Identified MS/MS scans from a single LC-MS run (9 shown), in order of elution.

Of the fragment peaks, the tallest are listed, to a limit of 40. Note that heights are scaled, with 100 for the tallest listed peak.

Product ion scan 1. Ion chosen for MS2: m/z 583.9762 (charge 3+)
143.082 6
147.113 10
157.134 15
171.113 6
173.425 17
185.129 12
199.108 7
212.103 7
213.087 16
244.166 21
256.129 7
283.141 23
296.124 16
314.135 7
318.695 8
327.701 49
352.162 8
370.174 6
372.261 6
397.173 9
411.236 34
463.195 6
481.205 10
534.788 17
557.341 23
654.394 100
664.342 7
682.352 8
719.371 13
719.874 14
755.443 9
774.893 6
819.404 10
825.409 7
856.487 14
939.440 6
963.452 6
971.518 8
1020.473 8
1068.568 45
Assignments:
- y1+, 147.11
- y2+, 244.17
- y3+, 372.26
- y6+, 557.34
- y7+, 654.39
- y7++, 327.70
- y8+, 755.44
- y9+, 856.49
- y10+, 971.52
- y11+, 1068.57
- y11++, 534.79
- y16++, 719.37
- b2+, 185.13
- b8+, 682.35
- y17-NH3++, 774.89
- b8-H2O+, 664.34
- a2+, 157.13
- internal PT-CO, 171.11
- internal PT, 199.11
- internal GGP, 212.10
- internal PD, 213.09
- internal GPT, 256.13
- internal PGGA, 283.14
- internal TPD-H2O, 296.12
- internal TPD, 314.14
- internal PGGAK, 411.24
- y16++ iso1, 719.87
Best hit: IAQGGGPTPDTTPGGAKPK (almost certain)

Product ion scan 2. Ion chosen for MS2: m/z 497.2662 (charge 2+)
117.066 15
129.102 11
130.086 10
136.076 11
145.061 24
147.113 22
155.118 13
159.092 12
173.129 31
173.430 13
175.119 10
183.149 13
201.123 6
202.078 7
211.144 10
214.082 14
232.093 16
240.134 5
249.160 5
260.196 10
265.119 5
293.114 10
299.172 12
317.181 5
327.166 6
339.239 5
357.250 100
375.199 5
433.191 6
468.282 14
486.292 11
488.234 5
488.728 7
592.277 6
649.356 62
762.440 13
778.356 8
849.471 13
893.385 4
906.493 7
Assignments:
- y1+, 147.11
- y2+, 260.20
- y3+, 357.25
- y4+, 486.29
- y5+, 649.36
- y6+, 762.44
- y7+, 849.47
- y8+, 906.49
- b2+, 145.06
- b3+, 232.09
- y1-H2O+, 129.10
- y1-NH3+, 130.09
- y3-H2O+, 339.24
- y4-H2O+, 468.28
- b3-H2O+, 214.08
- b4-H2O+, 327.17
- a2+, 117.07
- internal SI-CO, 173.13
- internal PL-CO, 183.15
- internal SI, 201.12
- internal PL, 211.14
- internal YE-CO, 265.12
- internal YE, 293.11
- imm. Y, 136.08
Best hit: SGSIYEPLK (almost certain)

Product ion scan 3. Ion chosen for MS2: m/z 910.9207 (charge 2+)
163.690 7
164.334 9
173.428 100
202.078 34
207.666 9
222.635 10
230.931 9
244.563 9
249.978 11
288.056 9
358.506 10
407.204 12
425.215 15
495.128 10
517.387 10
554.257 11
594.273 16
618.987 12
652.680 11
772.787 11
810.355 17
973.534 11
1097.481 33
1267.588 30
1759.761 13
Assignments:
- y6+, 594.27
- y8+, 810.36
- y11+, 1097.48
- y13+, 1267.59
- b4+, 425.22
- b5+, 554.26
- b4-H2O+, 407.20
Best hit: [Gln->pyro-Glu]-QNKAEGLGMVTDEGSSSK (highly likely)

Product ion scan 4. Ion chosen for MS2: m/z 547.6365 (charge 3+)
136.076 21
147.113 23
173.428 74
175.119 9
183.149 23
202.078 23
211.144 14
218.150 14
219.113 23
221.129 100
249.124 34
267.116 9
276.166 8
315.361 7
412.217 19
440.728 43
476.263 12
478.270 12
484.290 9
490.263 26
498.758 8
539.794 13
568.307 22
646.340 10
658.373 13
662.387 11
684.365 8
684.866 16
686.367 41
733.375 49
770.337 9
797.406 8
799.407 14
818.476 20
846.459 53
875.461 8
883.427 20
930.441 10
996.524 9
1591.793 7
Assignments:
- y1+, 147.11
- y6+, 662.39
- y8+, 818.48
- y9++, 478.27
- b4+, 484.29
- b6+, 686.37
- b7++, 412.22
- b8++, 440.73
- b9++, 490.26
- b10++, 539.79
- b11++, 568.31
- y13-H2O++, 684.37
- a6+, 658.37
- imm. Y, 136.08
Best hit: VRLDAMHGVVGPYVK (almost certain)

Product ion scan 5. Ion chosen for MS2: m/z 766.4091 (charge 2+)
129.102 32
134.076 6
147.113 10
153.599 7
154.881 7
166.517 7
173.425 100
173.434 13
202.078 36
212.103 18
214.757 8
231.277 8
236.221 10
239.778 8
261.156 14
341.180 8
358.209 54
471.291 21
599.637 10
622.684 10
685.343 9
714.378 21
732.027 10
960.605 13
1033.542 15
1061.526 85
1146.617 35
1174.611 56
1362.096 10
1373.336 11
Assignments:
- y1+, 147.11
- y2+, 261.16
- y3+, 358.21
- y4+, 471.29
- b6+, 714.38
- b9+, 1061.53
- b10+, 1174.61
- y1-H2O+, 129.10
- y3-NH3+, 341.18
- a10+, 1146.62
- internal PN, 212.10
Best hit: EIVRTDFAELPNK (highly likely)

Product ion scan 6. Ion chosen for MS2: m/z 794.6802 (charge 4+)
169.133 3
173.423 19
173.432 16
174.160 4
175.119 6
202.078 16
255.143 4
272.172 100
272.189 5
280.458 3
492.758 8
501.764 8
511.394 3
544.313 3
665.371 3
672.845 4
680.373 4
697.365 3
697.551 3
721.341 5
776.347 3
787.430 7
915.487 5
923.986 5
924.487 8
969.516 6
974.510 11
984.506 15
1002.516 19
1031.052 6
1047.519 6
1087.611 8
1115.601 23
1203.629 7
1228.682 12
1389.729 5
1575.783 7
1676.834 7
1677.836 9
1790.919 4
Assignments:
- y1+, 175.12
- y2+, 272.17
- y6+, 680.37
- y9+, 1047.52
- y17++, 923.99
- y18++, 974.51
- y19++, 1031.05
- b7+, 787.43
- b8+, 915.49
- b9+, 1002.52
- b9++, 501.76
- b10+, 1115.60
- b11+, 1228.68
- b12++, 665.37
- y2-NH3+, 255.14
- b9-H2O+, 984.51
- b9-H2O++, 492.76
- a10+, 1087.61
- y17++ iso1, 924.49
Best hit: STTLRIDQSILTGESVSVIKHTEPVPDPR (highly likely)

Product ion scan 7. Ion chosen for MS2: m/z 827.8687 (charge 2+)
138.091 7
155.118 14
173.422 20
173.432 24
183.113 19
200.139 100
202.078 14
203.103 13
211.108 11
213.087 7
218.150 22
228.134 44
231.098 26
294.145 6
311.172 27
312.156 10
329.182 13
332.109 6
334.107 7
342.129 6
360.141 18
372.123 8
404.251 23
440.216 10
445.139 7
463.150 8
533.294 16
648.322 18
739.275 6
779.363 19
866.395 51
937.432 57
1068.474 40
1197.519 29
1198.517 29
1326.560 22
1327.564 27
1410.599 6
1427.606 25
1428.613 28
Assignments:
- y2+, 218.15
- y4+, 404.25
- y5+, 533.29
- y6+, 648.32
- y7+, 779.36
- y8+, 866.40
- y9+, 937.43
- y10+, 1068.47
- y11+, 1197.52
- y12+, 1326.56
- y13+, 1427.61
- b2+, 228.13
- b3+, 329.18
- b2-NH3+, 211.11
- b3-H2O+, 311.17
- b3-NH3+, 312.16
- b4-H2O+, 440.22
- a2+, 200.14
- internal TE-CO, 203.10
- internal TE-H2O, 213.09
- internal TE, 231.10
- internal DES, 332.11
- internal SMD, 334.11
- internal TEE-H2O, 342.13
- internal TEE, 360.14
- internal SMDE, 463.15
- y11+ iso1, 1198.52
- y12+ iso1, 1327.56
- y13+ iso1, 1428.61
Best hit: NLTEEMASMDESVAK (almost certain)

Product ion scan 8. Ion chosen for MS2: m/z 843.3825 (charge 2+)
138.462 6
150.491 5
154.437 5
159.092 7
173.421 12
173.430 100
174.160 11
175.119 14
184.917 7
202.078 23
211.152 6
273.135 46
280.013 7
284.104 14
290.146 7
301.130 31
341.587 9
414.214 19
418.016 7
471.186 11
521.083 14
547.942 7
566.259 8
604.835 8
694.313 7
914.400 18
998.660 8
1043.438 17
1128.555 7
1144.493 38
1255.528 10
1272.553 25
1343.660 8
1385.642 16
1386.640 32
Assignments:
- y1+, 175.12
- y2+, 290.15
- y4+, 566.26
- y5+, 694.31
- y7+, 914.40
- y8+, 1043.44
- y9+, 1144.49
- y10+, 1272.55
- y11+, 1385.64
- b2+, 301.13
- b3+, 414.21
- y10-NH3+, 1255.53
- b2-NH3+, 284.10
- a2+, 273.14
- imm. W, 159.09
Best hit: NWLQTEGYQFEDR (almost certain)

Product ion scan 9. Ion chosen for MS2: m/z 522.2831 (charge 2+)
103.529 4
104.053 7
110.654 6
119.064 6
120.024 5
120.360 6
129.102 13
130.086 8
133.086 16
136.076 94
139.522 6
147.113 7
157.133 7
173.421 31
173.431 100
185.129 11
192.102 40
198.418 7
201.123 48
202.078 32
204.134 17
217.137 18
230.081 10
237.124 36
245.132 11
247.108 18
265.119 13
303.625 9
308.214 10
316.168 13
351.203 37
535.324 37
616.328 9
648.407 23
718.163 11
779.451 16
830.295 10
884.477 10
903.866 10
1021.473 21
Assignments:
- y1+, 147.11
- y2+, 204.13
- y3+, 351.20
- y5+, 535.32
- y6+, 648.41
- y7+, 779.45
- b2+, 265.12
- y1-H2O+, 129.10
- y1-NH3+, 130.09
- b2-H2O+, 247.11
- a2+, 237.12
- internal MIA, 316.17
- imm. M, 104.05
- imm. Y, 136.08
Best hit: YTMIALFGK (almost certain)

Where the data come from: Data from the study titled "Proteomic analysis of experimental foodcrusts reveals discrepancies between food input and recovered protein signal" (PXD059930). Salmon, beef fat and beetroot were mixed in 20% steps (21 mixtures), cooked repeatedly in ceramic vessels and the charred foodcrust was sampled after the 1st, 5th and 9th cooking and after 52 days of burial. Proteomics tested how well the recovered proteins reflect the food input. This deposit holds a few food reference runs and a foodcrust run. Proteolysis: trypsin. Acquisition details: instrument Orbitrap Fusion, fragmentation HCD.